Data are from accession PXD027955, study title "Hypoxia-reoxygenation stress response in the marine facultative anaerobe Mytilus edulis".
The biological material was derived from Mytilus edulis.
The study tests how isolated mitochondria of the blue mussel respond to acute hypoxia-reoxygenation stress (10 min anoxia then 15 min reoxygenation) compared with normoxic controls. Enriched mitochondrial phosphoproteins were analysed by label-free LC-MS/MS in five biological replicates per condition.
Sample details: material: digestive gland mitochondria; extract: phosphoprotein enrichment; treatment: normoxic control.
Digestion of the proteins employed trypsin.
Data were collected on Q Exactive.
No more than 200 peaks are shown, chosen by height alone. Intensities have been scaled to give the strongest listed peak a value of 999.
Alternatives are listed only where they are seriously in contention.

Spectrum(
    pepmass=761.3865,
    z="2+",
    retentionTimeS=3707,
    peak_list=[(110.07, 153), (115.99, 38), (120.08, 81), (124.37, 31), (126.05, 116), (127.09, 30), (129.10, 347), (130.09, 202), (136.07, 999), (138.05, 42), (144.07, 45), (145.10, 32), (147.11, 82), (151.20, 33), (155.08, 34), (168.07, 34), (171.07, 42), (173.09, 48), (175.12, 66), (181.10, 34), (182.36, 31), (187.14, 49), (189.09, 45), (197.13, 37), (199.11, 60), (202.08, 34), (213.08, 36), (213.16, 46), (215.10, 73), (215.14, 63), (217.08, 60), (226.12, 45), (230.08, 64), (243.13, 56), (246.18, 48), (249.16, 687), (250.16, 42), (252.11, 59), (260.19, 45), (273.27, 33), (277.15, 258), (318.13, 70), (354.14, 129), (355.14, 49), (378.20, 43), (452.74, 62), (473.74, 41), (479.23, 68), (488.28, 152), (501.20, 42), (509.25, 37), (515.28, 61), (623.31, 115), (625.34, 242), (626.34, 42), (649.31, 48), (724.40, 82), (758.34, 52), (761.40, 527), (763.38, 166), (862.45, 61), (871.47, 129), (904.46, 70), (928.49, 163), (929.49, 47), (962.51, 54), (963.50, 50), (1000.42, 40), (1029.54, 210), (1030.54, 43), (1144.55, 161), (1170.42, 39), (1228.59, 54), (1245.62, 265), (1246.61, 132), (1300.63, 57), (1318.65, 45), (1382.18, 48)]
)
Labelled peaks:
147.11 y1
246.18 y2
488.28 y4
625.34 y5
724.40 y6
871.47 y7
928.49 y8
1029.54 y9
515.28 y9^2
1144.55 y10
1245.62 y11
623.31 y11^2
277.15 b2
378.20 b3
129.10 y1-18
130.09 y1-17
1228.59 y11-17
249.16 a2
187.14 int(LT-28)
189.09 int(TD-28)
197.13 int(LT-18)
215.14 int(LT)
217.08 int(TD)
252.11 int(HN)
318.13 int(TDT)
479.23 int(VHNQ)
110.07 imm(H)
120.08 imm(F)
136.07 imm(Y)
250.16 a2 isotope
626.34 y5 isotope
929.49 y8 isotope
1030.54 y9 isotope
Possible sequences:
#1 YLTDTGFVHNQVK (0.99)
Modified residues: none
Theoretical neutral mass: 1520.7623 Da
Cleavages seen: 10 of 12
Protein match: PLXNA (MEDL_1020, A0A8S3PQ76)
Residues: 742-754
Protein's organism: Mytilus edulis